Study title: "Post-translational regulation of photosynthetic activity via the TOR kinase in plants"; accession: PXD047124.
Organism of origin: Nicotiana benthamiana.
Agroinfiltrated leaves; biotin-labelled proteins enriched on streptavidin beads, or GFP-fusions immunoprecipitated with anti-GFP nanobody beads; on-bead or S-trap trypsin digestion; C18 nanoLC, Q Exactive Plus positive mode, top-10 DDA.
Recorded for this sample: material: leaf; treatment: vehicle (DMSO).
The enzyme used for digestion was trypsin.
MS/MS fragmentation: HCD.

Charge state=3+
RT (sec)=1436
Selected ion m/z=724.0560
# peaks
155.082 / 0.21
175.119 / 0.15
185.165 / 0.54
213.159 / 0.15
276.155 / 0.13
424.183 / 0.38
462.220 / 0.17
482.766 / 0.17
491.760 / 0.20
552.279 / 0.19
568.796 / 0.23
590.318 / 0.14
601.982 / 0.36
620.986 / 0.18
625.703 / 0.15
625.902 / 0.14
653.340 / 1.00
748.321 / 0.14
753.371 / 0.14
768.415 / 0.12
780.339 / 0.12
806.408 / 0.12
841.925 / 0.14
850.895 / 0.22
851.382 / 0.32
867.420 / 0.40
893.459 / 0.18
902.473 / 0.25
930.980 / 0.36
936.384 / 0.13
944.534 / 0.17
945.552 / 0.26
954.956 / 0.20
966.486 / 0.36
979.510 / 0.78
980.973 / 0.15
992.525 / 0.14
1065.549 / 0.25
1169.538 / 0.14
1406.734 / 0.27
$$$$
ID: VIPGPGDKPMIVVNYKGEEK
Assignment confidence: 0.99
Also possible: none
Mods: none
Elemental formula: C98H160N24O29S
Calculated mass: 2169.1504 Da
Error: -1.9 ppm
Matched intensity: 63%
Peak annotations: 276.155 [y2] | 462.220 [y4] | 590.318 [y5] | 753.371 [y6] | 867.420 [y7] | 966.486 [y8] | 1065.549 [y9] | 1406.734 [y12] | 902.473 [y16²⁺] | 930.980 [y17²⁺] | 620.986 [y17³⁺] | 979.510 [y18²⁺] | 653.340 [y18³⁺] | 213.159 [b2] | 992.525 [b10] | 893.459 [y16-H2O²⁺] | 185.165 [a2] | 155.082 [internal PG] | 424.183 [internal PGPGD] | 552.279 [internal PGPGDK]